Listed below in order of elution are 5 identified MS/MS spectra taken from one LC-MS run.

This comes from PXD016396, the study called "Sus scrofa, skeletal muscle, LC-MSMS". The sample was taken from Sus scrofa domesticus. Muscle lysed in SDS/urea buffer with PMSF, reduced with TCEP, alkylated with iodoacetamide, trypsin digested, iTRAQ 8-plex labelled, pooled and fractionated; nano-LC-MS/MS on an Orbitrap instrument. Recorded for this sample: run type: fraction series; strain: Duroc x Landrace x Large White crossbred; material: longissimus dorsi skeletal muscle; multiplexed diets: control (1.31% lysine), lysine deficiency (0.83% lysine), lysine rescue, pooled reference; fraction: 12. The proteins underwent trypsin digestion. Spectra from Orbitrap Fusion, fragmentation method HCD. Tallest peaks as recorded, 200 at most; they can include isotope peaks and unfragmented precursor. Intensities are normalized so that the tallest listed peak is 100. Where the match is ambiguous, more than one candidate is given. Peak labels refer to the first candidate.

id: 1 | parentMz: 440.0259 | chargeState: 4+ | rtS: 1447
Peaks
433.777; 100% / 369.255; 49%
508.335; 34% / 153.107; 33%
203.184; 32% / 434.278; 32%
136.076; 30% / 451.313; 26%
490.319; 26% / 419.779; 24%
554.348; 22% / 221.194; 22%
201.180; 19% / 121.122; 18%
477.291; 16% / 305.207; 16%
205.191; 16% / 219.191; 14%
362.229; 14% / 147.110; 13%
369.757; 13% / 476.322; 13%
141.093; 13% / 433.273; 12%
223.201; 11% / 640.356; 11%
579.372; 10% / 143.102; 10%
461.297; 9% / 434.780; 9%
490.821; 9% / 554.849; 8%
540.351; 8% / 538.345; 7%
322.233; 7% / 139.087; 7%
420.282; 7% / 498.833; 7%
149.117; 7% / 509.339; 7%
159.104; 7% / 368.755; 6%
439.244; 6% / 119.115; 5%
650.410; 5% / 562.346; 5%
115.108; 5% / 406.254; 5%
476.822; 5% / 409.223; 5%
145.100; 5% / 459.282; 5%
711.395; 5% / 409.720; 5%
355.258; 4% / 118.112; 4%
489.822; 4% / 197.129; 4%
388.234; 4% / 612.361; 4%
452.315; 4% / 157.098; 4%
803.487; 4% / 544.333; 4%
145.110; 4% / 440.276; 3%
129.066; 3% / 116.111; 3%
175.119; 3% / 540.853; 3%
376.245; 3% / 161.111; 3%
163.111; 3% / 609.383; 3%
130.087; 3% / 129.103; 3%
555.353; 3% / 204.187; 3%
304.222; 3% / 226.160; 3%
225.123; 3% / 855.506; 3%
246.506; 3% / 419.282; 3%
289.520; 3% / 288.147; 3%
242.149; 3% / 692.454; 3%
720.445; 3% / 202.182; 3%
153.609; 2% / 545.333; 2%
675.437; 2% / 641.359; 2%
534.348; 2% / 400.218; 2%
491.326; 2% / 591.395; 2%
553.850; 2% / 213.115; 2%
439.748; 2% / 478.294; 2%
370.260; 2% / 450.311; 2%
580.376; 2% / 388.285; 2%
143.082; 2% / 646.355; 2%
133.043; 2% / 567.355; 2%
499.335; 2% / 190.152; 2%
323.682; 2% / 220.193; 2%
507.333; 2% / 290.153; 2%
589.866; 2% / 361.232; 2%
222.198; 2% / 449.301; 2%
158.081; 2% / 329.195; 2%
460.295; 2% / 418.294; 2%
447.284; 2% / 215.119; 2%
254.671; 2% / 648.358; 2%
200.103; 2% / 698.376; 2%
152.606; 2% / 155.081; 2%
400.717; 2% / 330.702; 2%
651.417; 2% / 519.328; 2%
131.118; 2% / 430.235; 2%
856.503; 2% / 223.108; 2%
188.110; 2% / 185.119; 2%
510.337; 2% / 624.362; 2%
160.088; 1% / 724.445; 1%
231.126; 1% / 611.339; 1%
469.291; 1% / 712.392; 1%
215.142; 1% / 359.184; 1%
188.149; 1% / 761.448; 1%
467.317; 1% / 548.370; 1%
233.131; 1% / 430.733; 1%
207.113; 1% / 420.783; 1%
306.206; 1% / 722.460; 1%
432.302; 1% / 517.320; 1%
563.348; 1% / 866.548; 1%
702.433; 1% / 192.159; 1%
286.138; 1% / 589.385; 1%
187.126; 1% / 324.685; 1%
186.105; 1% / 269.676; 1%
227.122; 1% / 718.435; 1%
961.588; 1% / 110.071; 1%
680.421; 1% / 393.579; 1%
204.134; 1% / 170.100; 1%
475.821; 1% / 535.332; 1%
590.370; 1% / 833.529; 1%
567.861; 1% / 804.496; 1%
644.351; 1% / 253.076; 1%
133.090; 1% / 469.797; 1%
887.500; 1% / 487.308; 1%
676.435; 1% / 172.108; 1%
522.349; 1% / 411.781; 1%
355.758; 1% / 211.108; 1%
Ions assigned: y1 = 451.313; y1++ = 226.160; y2 = 508.335; y2++ = 254.671; y3 = 579.372; y4 = 650.410; b1++ = 369.255; b2 = 866.548; b2++ = 433.777; b3++ = 490.319; b4++ = 554.348; b5++ = 589.866; y3-NH3 = 562.346; y5-NH3 = 761.448; internal-AAG = 200.103; reporter = 115.108; reporter = 116.111; reporter = 118.112; reporter = 119.115; reporter = 121.122; b1++ 13C = 369.757; b1++ 13C2 = 370.260; b2++ 13C = 434.278; b2++ 13C2 = 434.780; y1 13C = 452.315; b3++ 13C = 490.821; b3++ 13C2 = 491.326; y2 13C = 509.339; b4++ 13C = 554.849; b4++ 13C2 = 555.353; y3-NH3 13C = 563.348; y3 13C = 580.376; b5++ 13C = 590.370; y4 13C = 651.417
Top hit: (itraq8)-K(itraq8)ELQAAGK(itraq8) (confidence 0.90)
Mods: an iTRAQ 8-plex tag on the N-terminus, an iTRAQ 8-plex tag on K1 and an iTRAQ 8-plex tag on K8 | Backbone bonds with an ion: 7 of 7 | Neutral mass: 1756.074 Da

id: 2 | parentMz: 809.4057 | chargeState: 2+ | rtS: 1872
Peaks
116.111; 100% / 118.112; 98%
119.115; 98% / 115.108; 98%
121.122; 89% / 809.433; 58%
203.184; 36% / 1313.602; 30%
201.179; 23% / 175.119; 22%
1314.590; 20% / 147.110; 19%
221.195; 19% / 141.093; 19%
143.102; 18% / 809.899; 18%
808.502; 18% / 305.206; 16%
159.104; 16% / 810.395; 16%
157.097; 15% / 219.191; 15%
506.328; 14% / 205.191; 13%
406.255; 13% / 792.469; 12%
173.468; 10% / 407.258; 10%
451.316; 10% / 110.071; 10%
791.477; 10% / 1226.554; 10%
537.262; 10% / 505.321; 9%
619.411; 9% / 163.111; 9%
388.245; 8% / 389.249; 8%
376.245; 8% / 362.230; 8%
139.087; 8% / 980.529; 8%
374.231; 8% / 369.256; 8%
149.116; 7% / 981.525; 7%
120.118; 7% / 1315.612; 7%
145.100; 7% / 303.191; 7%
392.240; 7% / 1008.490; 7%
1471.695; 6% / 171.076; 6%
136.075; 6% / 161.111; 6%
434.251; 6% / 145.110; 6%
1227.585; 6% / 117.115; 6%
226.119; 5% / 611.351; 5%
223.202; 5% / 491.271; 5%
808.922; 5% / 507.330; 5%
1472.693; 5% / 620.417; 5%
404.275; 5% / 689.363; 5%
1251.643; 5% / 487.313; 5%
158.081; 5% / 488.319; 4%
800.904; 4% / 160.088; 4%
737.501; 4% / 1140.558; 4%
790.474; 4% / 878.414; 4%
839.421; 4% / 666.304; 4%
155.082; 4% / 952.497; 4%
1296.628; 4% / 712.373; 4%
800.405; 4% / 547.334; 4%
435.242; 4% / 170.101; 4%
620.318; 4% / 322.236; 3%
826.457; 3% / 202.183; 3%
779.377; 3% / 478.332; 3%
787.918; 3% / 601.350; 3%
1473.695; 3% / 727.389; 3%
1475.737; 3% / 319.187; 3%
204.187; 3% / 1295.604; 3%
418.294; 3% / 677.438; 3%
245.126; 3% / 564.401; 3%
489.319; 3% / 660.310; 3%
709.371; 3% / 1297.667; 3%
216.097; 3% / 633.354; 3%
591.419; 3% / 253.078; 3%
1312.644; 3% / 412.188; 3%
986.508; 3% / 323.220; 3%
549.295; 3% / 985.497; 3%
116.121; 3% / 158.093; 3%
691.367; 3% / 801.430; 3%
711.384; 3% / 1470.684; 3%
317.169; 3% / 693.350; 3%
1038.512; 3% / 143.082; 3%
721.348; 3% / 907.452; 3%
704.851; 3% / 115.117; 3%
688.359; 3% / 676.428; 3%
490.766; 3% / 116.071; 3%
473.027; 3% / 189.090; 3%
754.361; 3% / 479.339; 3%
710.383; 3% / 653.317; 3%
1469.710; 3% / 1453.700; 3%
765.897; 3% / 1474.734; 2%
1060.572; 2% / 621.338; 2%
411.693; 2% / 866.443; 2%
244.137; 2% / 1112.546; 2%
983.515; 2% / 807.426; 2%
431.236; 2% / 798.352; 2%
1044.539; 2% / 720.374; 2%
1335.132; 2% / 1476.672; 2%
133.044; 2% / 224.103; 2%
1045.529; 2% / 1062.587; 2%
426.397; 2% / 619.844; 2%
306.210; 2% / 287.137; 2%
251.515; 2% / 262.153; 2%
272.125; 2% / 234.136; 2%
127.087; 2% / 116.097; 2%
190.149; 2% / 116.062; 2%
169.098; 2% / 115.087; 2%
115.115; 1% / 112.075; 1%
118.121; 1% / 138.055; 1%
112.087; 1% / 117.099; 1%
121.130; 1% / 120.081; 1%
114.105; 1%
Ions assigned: y1 = 175.119; y2 = 262.153; y5 = 537.262; y6 = 666.304; y7 = 779.377; y8 = 907.452; y9 = 1008.490; y11 = 1226.554; b1 = 392.240; b5 = 839.421; b6 = 952.497; y1-NH3 = 158.093; y2-H2O = 244.137; y2-NH3 = 245.126; b4-H2O = 693.350; parent-H2O++ = 800.405; parent-NH3++ = 800.904; immonium R-NH3 = 112.087; reporter = 114.105; reporter = 115.108; reporter = 115.115; reporter = 115.117; reporter = 116.111; reporter = 116.121; reporter = 117.115; reporter = 118.112; reporter = 118.121; reporter = 119.115; reporter = 120.118; reporter = 121.122
Top hit: (itraq8)-SSMTQLESSTSR (confidence 0.90)
Mods: an iTRAQ 8-plex tag on the N-terminus | Backbone bonds with an ion: 8 of 11 | Neutral mass: 1616.797 Da

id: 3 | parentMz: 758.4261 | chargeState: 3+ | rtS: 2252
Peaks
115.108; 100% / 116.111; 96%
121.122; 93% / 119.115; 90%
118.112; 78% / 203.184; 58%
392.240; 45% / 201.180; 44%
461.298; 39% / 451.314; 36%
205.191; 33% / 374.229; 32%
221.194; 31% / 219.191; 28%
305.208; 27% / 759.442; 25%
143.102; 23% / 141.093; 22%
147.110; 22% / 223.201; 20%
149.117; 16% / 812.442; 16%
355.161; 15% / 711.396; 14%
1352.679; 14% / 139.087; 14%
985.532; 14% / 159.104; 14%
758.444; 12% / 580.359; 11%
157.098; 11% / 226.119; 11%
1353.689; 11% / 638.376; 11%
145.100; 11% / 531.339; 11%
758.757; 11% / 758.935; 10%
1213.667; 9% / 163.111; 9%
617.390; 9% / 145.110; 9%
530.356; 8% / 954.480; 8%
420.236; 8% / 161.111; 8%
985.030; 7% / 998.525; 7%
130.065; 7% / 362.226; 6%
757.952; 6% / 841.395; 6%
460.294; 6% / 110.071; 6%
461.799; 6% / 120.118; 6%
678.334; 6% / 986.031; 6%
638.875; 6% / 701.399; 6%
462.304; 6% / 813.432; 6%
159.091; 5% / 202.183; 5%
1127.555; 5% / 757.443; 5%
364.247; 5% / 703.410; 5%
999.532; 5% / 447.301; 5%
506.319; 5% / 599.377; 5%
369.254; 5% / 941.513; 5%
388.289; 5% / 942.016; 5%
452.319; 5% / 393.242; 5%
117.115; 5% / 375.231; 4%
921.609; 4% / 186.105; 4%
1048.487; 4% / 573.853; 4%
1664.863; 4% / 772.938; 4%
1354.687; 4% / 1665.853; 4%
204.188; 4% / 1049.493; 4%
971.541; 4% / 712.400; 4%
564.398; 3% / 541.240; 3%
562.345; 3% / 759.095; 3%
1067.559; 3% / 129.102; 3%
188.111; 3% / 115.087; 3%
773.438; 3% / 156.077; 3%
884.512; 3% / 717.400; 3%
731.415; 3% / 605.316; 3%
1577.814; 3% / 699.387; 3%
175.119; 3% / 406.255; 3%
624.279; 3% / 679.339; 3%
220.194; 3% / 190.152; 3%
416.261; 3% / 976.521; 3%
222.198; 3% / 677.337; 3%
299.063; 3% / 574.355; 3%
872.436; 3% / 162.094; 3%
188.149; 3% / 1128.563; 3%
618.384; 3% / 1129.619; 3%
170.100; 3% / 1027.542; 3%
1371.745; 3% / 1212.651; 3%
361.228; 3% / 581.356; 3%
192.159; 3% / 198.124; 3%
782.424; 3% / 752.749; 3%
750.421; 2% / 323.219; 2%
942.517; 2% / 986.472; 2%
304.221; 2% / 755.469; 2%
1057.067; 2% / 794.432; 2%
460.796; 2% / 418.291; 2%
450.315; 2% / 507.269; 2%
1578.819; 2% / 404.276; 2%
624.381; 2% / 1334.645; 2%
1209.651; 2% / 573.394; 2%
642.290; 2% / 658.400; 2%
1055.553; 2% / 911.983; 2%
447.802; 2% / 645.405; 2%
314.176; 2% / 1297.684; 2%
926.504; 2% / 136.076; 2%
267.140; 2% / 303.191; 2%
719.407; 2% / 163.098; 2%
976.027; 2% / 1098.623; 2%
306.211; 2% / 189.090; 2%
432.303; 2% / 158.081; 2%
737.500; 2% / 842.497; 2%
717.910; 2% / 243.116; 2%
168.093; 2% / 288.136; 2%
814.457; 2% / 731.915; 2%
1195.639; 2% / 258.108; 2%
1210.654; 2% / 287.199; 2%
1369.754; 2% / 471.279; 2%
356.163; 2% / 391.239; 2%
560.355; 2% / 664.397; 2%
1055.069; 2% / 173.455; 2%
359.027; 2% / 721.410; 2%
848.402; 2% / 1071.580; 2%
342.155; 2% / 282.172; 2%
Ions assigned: y1 = 451.314; y2 = 580.359; y3 = 711.396; y4 = 812.442; y5 = 998.525; y6 = 1127.555; y8 = 1352.679; y10++ = 941.513; b1 = 392.240; b3++ = 461.298; b5++ = 573.853; b6++ = 638.376; b7++ = 731.415; b10++ = 911.983; y2-H2O = 562.345; y2-NH3++ = 282.172; y4-H2O = 794.432; y8-H2O = 1334.645; b2-H2O = 471.279; b8-H2O++ = 772.938; a1 = 364.247; parent-NH3+++ = 752.749; internal-PQE = 355.161; internal-PQEW = 541.240; internal-PK(itraq8)PQ = 755.469; internal-PK(itraq8)PQE = 884.512; immonium W = 159.091; whole tag = 305.208; reporter = 115.108; reporter = 116.111; reporter = 117.115; reporter = 118.112; reporter = 119.115; reporter = 120.118; reporter = 121.122; whole tag 13C = 306.211; internal-PQE 13C = 356.163; b1 13C = 393.242; y1 13C = 452.319; b3++ 13C = 461.799; b3++ 13C2 = 462.304; b5++ 13C = 574.355; b6++ 13C = 638.875; y3 13C = 712.400; b7++ 13C = 731.915; b8-H2O++ 13C = 773.438; y10++ 13C = 942.016; y10++ 13C2 = 942.517; y5 13C = 999.532; y6 13C = 1128.563; y8 13C = 1353.689; y8 13C2 = 1354.687
Top hit: (itraq8)-SPK(itraq8)PQEWTMEK(itraq8) (confidence 0.99)
Mods: an iTRAQ 8-plex tag on the N-terminus, an iTRAQ 8-plex tag on K3 and an iTRAQ 8-plex tag on K11 | Backbone bonds with an ion: 8 of 10 | Neutral mass: 2272.256 Da

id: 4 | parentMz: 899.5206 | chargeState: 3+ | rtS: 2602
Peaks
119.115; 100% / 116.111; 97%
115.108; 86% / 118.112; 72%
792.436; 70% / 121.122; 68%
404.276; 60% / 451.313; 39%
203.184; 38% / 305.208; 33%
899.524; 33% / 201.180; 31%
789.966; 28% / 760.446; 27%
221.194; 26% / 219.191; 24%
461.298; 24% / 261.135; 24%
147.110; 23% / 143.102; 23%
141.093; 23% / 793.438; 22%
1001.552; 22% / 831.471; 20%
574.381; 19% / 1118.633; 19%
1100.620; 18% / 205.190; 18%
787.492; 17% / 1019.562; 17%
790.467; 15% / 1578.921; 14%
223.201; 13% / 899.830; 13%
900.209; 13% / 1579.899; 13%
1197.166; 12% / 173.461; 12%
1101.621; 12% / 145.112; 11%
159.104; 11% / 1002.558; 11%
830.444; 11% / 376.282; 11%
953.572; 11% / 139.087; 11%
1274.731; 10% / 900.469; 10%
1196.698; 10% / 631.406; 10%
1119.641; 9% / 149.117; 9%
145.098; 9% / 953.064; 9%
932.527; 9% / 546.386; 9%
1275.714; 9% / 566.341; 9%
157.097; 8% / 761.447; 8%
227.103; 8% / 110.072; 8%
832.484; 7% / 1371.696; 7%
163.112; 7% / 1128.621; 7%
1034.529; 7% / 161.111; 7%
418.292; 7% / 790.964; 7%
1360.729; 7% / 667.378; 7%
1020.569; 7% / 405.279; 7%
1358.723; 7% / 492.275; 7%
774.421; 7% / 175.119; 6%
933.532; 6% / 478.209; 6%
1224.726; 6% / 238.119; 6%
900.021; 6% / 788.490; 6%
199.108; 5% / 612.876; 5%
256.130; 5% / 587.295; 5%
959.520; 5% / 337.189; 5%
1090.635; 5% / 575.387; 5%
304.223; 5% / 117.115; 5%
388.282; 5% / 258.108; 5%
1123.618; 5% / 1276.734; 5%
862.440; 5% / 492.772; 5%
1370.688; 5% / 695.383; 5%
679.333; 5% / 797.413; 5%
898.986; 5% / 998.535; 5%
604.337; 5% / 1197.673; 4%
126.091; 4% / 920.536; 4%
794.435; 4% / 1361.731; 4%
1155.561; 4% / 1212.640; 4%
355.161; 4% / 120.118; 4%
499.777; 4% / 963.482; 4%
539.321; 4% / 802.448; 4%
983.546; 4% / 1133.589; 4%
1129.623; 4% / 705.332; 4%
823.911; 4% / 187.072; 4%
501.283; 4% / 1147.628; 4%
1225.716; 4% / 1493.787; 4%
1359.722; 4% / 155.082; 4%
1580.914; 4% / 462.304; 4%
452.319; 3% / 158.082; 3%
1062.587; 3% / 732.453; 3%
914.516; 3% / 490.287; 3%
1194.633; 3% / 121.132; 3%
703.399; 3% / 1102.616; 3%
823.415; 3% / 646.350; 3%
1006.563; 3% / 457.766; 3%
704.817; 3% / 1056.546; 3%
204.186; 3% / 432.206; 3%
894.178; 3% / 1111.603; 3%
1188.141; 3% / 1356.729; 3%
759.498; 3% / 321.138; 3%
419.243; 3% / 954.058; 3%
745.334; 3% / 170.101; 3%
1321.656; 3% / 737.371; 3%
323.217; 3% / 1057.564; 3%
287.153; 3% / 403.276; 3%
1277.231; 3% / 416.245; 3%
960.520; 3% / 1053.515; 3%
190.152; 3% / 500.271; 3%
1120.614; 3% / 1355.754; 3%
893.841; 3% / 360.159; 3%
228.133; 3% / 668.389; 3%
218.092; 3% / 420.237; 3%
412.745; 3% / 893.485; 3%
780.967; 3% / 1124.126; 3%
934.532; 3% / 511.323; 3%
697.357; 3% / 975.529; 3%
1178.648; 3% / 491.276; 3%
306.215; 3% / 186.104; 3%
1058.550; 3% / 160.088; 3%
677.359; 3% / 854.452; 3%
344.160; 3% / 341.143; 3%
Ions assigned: y1 = 451.313; y2 = 566.341; y3 = 695.383; y4 = 792.436; y5 = 1224.726; y5++ = 612.876; y9 = 1578.921; y9++ = 789.966; b1 = 404.276; b2 = 461.298; b3 = 574.381; b4 = 631.406; b5 = 760.446; b6 = 831.471; b7 = 932.527; b8 = 1019.562; b9 = 1118.633; b14++ = 953.064; b17++ = 1123.618; y4-H2O = 774.421; y9-H2O++ = 780.967; b7-H2O = 914.516; b8-H2O = 1001.552; b9-H2O = 1100.620; b12-H2O = 1355.754; a1 = 376.282; a3 = 546.386; a5 = 732.453; a9 = 1090.635; parent-NH3+++ = 893.841; parent+++ = 899.524; internal-GLG = 228.133; internal-PGT-H2O = 238.119; internal-PGT = 256.130; internal-GEA = 258.108; internal-PGTVK(itraq8) = 787.492; whole tag = 305.208; reporter = 115.108; reporter = 116.111; reporter = 117.115; reporter = 118.112; reporter = 119.115; reporter = 120.118; reporter = 121.122; whole tag 13C = 306.215; b1 13C = 405.279; y1 13C = 452.319; b2 13C = 462.304; b3 13C = 575.387; b5 13C = 761.447; internal-PGTVK(itraq8) 13C = 788.490; y9++ 13C = 790.467; y9++ 13C2 = 790.964; y4 13C = 793.438; y4 13C2 = 794.435; parent-NH3+++ 13C = 894.178; b7 13C = 933.532; b7 13C2 = 934.532; b14++ 13C = 953.572; b8-H2O 13C = 1002.558; b8 13C = 1020.569; b9-H2O 13C = 1101.621; b9-H2O 13C2 = 1102.616; b9 13C = 1119.641; b17++ 13C = 1124.126
Top hit: (itraq8)-VGLGEATSVPGTVK(itraq8)PEDK(itraq8) (confidence 0.99)
Mods: an iTRAQ 8-plex tag on the N-terminus, an iTRAQ 8-plex tag on K14 and an iTRAQ 8-plex tag on K18 | Backbone bonds with an ion: 14 of 17 | Neutral mass: 2695.540 Da

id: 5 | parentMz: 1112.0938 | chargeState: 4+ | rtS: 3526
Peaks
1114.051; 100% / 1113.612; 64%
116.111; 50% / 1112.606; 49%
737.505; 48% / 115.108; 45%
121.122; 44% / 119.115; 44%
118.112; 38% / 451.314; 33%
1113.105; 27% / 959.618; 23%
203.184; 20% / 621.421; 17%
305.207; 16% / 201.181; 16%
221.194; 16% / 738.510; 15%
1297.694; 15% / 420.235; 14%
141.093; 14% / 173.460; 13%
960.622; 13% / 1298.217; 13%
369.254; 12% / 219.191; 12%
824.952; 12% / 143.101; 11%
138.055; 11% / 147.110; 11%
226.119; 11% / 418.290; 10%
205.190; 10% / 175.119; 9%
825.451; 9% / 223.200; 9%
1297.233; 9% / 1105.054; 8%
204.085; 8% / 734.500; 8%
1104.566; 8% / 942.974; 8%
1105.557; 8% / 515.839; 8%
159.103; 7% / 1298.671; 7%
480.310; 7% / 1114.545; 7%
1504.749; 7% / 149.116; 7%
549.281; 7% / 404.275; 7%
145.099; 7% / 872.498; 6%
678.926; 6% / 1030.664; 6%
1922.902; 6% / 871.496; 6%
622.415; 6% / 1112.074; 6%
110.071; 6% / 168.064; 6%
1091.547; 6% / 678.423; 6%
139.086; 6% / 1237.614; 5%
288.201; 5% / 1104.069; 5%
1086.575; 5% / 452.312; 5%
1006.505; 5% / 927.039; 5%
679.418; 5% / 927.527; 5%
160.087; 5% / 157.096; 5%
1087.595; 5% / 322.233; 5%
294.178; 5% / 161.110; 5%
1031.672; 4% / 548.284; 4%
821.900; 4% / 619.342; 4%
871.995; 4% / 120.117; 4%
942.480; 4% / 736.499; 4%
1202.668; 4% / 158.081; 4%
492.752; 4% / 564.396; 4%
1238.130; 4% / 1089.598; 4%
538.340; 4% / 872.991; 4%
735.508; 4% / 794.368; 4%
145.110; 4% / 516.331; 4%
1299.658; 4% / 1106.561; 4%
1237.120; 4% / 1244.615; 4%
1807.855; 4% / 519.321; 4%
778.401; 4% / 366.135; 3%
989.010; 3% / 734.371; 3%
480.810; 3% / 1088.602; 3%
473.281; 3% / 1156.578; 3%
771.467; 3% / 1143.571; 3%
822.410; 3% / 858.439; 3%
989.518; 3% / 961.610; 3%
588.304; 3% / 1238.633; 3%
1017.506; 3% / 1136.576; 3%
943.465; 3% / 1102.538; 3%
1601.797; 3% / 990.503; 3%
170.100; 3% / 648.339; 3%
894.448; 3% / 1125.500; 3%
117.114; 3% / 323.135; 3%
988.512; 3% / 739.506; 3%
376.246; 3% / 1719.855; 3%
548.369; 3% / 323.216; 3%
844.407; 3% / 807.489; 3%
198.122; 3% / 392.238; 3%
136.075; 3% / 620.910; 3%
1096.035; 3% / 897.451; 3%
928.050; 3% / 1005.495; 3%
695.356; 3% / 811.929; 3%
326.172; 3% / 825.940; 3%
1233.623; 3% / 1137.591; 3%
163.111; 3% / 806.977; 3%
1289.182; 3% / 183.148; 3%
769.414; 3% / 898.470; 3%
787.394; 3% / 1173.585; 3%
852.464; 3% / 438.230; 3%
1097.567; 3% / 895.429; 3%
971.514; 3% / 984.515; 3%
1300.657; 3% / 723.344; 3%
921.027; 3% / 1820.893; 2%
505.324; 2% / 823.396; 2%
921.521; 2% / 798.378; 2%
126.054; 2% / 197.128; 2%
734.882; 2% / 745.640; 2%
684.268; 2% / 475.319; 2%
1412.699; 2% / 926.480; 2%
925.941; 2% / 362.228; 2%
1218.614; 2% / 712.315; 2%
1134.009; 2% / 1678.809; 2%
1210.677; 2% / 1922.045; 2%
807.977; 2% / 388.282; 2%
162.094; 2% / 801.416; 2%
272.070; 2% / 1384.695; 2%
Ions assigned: y1 = 451.314; y2 = 564.396; y3 = 621.421; y4 = 734.500; y6 = 959.618; y6++ = 480.310; b1 = 737.505; b1++ = 369.254; b4 = 1030.664; b4++ = 515.839; b6++ = 620.910; b7++ = 678.423; b8++ = 771.467; b9++ = 806.977; b10++ = 871.496; b11++ = 921.027; y11-H2O++ = 778.401; b20-NH3++ = 1384.695; parent++++ = 1112.074; internal-PPV = 294.178; internal-PPVPLD = 619.342; whole tag = 305.207; reporter = 115.108; reporter = 116.111; reporter = 117.114; reporter = 118.112; reporter = 119.115; reporter = 120.117; reporter = 121.122; y6++ 13C = 480.810; b7++ 13C = 678.926; y4 13C = 735.508; b1 13C = 738.510; b1 13C2 = 739.506; b10++ 13C = 871.995; b10++ 13C2 = 872.498; b11++ 13C = 921.521; y6 13C = 960.622; b4 13C = 1031.672
Top hit: (itraq8)-K(itraq8)PPVPLDWAEVQSQGEETNASDQQNEPQLGLK(itraq8) (confidence 0.90)
Mods: an iTRAQ 8-plex tag on the N-terminus, an iTRAQ 8-plex tag on K1 and an iTRAQ 8-plex tag on K32 | Backbone bonds with an ion: 13 of 31 | Neutral mass: 4444.346 Da